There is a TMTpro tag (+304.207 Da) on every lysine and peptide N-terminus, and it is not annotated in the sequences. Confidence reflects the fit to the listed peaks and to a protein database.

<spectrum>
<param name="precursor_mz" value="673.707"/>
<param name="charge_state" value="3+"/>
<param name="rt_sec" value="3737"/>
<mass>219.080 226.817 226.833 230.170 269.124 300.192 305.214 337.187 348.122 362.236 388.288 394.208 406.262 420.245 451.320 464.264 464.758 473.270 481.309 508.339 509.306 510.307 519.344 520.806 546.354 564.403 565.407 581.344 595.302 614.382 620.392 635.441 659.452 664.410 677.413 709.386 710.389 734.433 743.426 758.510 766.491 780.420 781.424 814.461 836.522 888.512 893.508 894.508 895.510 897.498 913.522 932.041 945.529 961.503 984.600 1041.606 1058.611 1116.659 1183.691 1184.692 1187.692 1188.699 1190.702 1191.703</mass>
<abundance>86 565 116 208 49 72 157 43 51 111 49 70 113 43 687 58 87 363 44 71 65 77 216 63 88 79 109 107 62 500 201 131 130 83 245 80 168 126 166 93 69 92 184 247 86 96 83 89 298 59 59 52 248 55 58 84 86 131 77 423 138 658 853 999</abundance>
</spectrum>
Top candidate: TITGPNGLM[Oxidation]AEYK
Assignment confidence: secure, 99%
Other possibilities: none
Mods: oxidation on M9 | Formula: C77[13C]14H149N17[15N]4O27S | Cleavages seen: 11 of 12 | Source protein: Similar to cell wall-associated protein wapA (Bd0109, Q6MRH5) | Observed mass: 2018.099 Da
Peak assignments: 269.124 is internal GPN | 305.214 is whole tag | 348.122 is internal M[Oxidation]AE | 406.262 is b1 | 451.320 is y1 | 519.344 is b2 | 614.382 is y2 | 620.392 is b3 | 677.413 is b4 | 743.426 is y3 | 814.461 is y4 | 888.512 is b6 | 897.498 is y5-CH4SO | 945.529 is b7 | 961.503 is y5 | 1058.611 is b8
Likely also present: GFAEAIK [z=2] - 509.306 is b2 | 564.403 is y2 | 635.441 is y3 | 709.386 is b4 | 780.420 is b5 | 893.508 is b6

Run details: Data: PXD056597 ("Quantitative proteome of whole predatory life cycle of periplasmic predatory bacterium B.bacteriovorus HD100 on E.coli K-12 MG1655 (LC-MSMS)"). Sample from Bdellovibrio bacteriovorus HD100. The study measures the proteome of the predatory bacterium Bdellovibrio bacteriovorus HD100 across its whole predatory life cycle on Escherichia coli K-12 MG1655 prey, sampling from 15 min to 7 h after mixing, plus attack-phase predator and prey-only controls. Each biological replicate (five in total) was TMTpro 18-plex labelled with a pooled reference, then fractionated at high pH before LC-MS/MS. Experimental condition: strain: HD100 and K-12 MG1655; material: cell pellet; genotype: wild type; medium: Ca/HEPES buffer. The protease here was trypsin. The instrument in this experiment was Orbitrap Fusion Lumos.